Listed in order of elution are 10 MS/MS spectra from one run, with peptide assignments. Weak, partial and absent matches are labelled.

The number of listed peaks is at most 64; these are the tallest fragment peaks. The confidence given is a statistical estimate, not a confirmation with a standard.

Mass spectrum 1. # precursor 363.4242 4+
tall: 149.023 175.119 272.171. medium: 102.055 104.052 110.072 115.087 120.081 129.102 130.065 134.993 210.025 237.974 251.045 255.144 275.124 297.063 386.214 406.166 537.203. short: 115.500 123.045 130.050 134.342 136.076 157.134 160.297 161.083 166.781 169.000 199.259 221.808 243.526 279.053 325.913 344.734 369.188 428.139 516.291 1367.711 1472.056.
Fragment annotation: 102.055 (immonium E), 104.052 (immonium M), 110.072 (immonium H), 175.119 (y1), 255.144 (y2-NH3), 272.171 (y2), 275.124 (b2), 369.188 (y3-NH3), 386.214 (y3), 406.166 (b3), 537.203 (b4)
Likeliest peptide: HHMMIDGEINPR picked at isotope +1
Match confidence: 99%
Next best: -
Explained intensity: 44%; Cleavages seen: 6 of 11

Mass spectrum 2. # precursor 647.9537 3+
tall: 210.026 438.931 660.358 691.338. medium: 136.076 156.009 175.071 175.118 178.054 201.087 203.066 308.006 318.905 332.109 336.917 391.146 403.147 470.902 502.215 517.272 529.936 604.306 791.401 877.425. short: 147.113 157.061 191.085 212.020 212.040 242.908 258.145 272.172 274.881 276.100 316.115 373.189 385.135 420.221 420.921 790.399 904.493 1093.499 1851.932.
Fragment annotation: 175.071 (a2), 175.118 (y1), 203.066 (b2), 258.145 (int AVS), 276.100 (int SMG), 316.115 (int DEA), 332.109 (b3), 385.135 (b4-H2O), 403.147 (b4), 420.221 (y4), 502.215 (b5), 517.272 (y5), 604.306 (y6), 691.338 (y7), 790.399 (y8), 791.401 (y8 M+1)
Likeliest peptide: SDEAVSMGATDSVSSPSASR picked at isotope +1
Match confidence: 99%
Next best: -
Explained intensity: 38%; Cleavages seen: 10 of 19

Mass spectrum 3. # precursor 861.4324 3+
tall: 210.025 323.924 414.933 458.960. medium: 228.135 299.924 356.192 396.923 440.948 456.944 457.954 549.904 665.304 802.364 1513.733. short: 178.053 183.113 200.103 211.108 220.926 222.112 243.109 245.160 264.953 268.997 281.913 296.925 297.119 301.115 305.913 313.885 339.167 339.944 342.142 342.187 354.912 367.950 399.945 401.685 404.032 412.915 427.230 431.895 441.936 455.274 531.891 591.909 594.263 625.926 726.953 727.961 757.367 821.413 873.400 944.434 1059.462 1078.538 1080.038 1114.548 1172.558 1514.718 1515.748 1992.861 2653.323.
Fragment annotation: 211.108 (b2-NH3), 228.135 (b2), 301.115 (int N[Deamidated]GQ), 339.167 (b3-NH3), 342.187 (int PML), 356.192 (b3), 401.685 (y7++), 427.230 (b4), 594.263 (y5), 665.304 (y6), 757.367 (y14++), 802.364 (y7), 821.413 (y15++), 873.400 (y8), 944.434 (y9), 1059.462 (y10), 1078.538 (y20++), 1172.558 (y11), 1513.733 (y14)
Likeliest peptide: LNQAN[Deamidated]GQLTKPMLLDAAHAC[Carbamidomethyl]ATSR
Match confidence: 85%
Next best: LNQANGQ[Deamidated]LTKPMLLDAAHAC[Carbamidomethyl]ATSR [5%]
Explained intensity: 21%; Cleavages seen: 12 of 23

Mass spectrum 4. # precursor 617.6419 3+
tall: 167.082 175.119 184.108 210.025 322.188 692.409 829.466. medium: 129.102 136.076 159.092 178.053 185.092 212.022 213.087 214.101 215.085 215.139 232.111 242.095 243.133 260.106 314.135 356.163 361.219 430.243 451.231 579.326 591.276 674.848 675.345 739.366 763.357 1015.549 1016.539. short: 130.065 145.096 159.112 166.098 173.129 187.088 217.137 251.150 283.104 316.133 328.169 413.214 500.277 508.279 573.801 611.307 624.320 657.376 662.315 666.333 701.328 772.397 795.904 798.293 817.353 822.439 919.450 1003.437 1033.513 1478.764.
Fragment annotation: 159.092 (immonium W), 175.119 (y1), 215.139 (int LE-CO), 232.111 (a2), 242.095 (b2-H2O), 243.133 (int LE), 251.150 (int HL), 260.106 (b2), 322.188 (y2), 356.163 (b3-NH3), 451.231 (y3), 508.279 (y7++), 573.801 (y8++), 579.326 (y4), 611.307 (p-H2O+++), 624.320 (y9++), 666.333 (y10-NH3++), 674.848 (y10++), 675.345 (y10++ M+1), 692.409 (y5), 739.366 (y11++), 795.904 (y12++), 817.353 (b7-H2O), 829.466 (y6), 1003.437 (b8-H2O), 1015.549 (y7)
Likeliest peptide: QMLETTMWHLKEFR picked at isotope +1
Match confidence: 99%
Next best: -
Explained intensity: 50%; Cleavages seen: 12 of 13

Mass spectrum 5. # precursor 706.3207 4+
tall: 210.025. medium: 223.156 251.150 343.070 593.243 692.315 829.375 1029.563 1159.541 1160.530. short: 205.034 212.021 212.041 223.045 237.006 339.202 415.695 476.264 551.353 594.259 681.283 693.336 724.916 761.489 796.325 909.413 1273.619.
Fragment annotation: 593.243 (y5), 692.315 (y6), 796.325 (b7), 829.375 (y7), 909.413 (b8)
Likeliest peptide: KDC[Carbamidomethyl]ASYALQHADELGFWHVSGNC[Carbamidomethyl]R picked at isotope +1
Match confidence: 60%
Next best: -

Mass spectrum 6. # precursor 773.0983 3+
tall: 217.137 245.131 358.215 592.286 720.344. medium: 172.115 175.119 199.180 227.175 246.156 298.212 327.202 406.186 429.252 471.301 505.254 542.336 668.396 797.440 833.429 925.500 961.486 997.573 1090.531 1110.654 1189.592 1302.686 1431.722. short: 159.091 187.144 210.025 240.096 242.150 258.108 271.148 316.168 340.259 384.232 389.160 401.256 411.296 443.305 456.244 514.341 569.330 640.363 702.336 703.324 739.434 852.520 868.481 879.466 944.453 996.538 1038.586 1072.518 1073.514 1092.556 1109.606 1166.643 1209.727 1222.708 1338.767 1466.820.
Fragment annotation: 175.119 (y1), 199.180 (int IL-CO), 217.137 (a2), 227.175 (int IL), 240.096 (int EQ-H2O), 242.150 (int QL), 245.131 (b2), 246.156 (y2), 258.108 (int EQ), 298.212 (int LLA), 340.259 (int ILL), 358.215 (b3), 389.160 (y3-NH3), 406.186 (y3), 411.296 (int ILLA), 443.305 (a4), 471.301 (b4), 505.254 (y4), 514.341 (a5), 542.336 (b5), 592.286 (y5), 702.336 (y6-H2O), 703.324 (y6-NH3), 720.344 (y6), 833.429 (y7), 944.453 (y8-NH3), 961.486 (y8), 996.538 (b9-NH3), 1072.518 (y9-H2O), 1073.514 (y9-H2O M+1), 1090.531 (y9), 1189.592 (y10), 1302.686 (y11), 1431.722 (y12)
Likeliest peptide: MILLAP[Oxidation]TKELVEQLQSVC[Carbamidomethyl]AR picked at isotope +2
Match confidence: 90%
Next best: -
Explained intensity: 73%; Cleavages seen: 16 of 19

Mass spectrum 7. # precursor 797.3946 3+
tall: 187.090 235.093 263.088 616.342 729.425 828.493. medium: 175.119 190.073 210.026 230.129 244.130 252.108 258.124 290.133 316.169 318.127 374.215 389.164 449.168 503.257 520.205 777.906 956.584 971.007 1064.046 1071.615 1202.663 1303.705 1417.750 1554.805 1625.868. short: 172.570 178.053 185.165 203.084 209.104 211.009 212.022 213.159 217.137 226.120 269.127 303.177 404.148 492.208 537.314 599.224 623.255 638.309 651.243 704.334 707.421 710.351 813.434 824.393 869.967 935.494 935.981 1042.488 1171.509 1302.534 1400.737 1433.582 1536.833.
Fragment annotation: 175.119 (y1), 185.165 (int VL-CO), 203.084 (int AM), 209.104 (int AH), 213.159 (int VL), 230.129 (int WA-CO), 235.093 (a2), 244.130 (int DK), 252.108 (int HN), 258.124 (int WA), 263.088 (b2), 290.133 (int MW-CO), 303.177 (y2), 316.169 (int AML), 318.127 (int MW), 374.215 (y3), 389.164 (int MWA), 449.168 (b3), 492.208 (a4), 503.257 (y4), 520.205 (b4), 616.342 (y5), 623.255 (a5), 651.243 (b5), 729.425 (y6), 777.906 (y13++), 828.493 (y7), 869.967 (y15++), 935.494 (y16++), 956.584 (y8), 971.007 (y17++), 1064.046 (y18++), 1071.615 (y9), 1202.663 (y10), 1303.705 (y11), 1417.750 (y12), 1433.582 (b12), 1554.805 (y13)
Likeliest peptide: MMWAMLAHNTMDKVLLEAQR picked at isotope +1
Match confidence: 99%
Next best: -
Explained intensity: 76%; Cleavages seen: 17 of 19

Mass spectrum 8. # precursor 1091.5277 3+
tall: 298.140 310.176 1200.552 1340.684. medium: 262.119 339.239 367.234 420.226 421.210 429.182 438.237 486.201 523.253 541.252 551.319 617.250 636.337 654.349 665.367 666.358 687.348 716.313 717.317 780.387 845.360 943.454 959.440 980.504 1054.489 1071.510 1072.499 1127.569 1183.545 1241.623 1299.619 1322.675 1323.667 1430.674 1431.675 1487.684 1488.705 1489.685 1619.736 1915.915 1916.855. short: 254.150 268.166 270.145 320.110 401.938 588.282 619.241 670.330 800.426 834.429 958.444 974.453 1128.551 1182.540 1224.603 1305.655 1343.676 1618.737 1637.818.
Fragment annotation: 254.150 (int GPV), 262.119 (int FN), 268.166 (b3), 298.140 (int PAE), 310.176 (y2), 339.239 (a4), 367.234 (b4), 420.226 (y3-H2O), 421.210 (y3-NH3), 438.237 (y3), 551.319 (y4), 588.282 (int PTQFN), 636.337 (b7-H2O), 654.349 (b7), 665.367 (y5), 687.348 (int PTQFNV), 780.387 (y6), 834.429 (b9-H2O), 943.454 (y7), 980.504 (b10), 1054.489 (y8-NH3), 1071.510 (y8), 1127.569 (b11), 1182.540 (y9-H2O), 1183.545 (y9-H2O M+1), 1200.552 (y9), 1224.603 (b12-NH3), 1241.623 (b12), 1299.619 (y10), 1322.675 (b13-H2O), 1323.667 (b13-NH3), 1340.684 (b13), 1430.674 (y11), 1431.675 (y11 M+1), 1487.684 (y12), 1637.818 (b16)
Likeliest peptide: IGPVGTEPTQFNVPAEM[Oxidation]GMVEQYDNLQYK picked at isotope +1
Match confidence: 90%
Next best: -
Explained intensity: 68%; Cleavages seen: 19 of 28

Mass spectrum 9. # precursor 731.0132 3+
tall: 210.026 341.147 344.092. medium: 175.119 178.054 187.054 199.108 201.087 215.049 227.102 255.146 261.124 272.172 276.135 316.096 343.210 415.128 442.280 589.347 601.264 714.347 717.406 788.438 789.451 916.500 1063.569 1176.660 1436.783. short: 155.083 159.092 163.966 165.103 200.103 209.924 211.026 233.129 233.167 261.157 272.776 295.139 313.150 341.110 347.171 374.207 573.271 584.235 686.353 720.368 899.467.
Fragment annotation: 175.119 (y1), 187.054 (a2), 199.108 (int PE-CO), 200.103 (int QA), 201.087 (int AE), 215.049 (b2), 227.102 (int PE), 233.129 (int PY-CO), 255.146 (y2-NH3), 261.124 (int PY), 272.172 (y2), 276.135 (int FQ), 316.096 (a3), 341.147 (int PEN), 343.210 (y3), 344.092 (b3), 347.171 (int FQA), 374.207 (int PYL), 415.128 (b4), 442.280 (y4), 589.347 (y5), 601.264 (int PENPY), 714.347 (int PENPYL), 717.406 (y6), 720.368 (int PYLFQA), 788.438 (y7), 899.467 (y8-NH3), 916.500 (y8), 1063.569 (y9), 1176.660 (y10), 1436.783 (y12)
Likeliest peptide: C[Pyro-carbamidomethyl]AEAPENPYLFQAQFVAPR
Match confidence: 75%
Next best: -

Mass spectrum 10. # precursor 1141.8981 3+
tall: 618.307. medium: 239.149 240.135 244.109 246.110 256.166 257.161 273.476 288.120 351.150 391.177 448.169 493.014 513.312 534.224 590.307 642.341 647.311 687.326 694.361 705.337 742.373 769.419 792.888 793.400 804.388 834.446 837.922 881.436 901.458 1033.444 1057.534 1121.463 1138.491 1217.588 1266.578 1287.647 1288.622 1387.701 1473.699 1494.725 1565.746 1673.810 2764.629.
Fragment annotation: 244.109 (b2), 246.110 (y3-H2O), 256.166 (int AIA), 257.161 (int QK), 288.120 (int SEA), 351.150 (y4), 391.177 (b3), 448.169 (y5-NH3), 534.224 (y6-H2O), 590.307 (a6), 618.307 (b6), 687.326 (b7-H2O), 705.337 (b7), 901.458 (b9), 1121.463 (y12-NH3), 1138.491 (y12), 1217.588 (y25++), 1266.578 (y13), 1287.647 (b13), 1673.810 (b17)
Likeliest peptide: WGFAGVSPVSVEAVSEAIAAVQKPADTTTSNSTGS picked at isotope +2
Match confidence: 85%
Next best: -
Explained intensity: 51%; Cleavages seen: 11 of 34

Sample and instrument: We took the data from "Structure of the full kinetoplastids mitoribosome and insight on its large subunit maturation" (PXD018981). Organisms in this study: Leishmania tarentolae and Trypanosoma cruzi cruzi. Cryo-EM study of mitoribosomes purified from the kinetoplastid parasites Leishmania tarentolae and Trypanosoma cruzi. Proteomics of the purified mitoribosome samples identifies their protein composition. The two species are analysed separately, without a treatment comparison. Proteolytic enzyme: trypsin. Peptides were fragmented with HCD and the spectra were recorded on Q Exactive.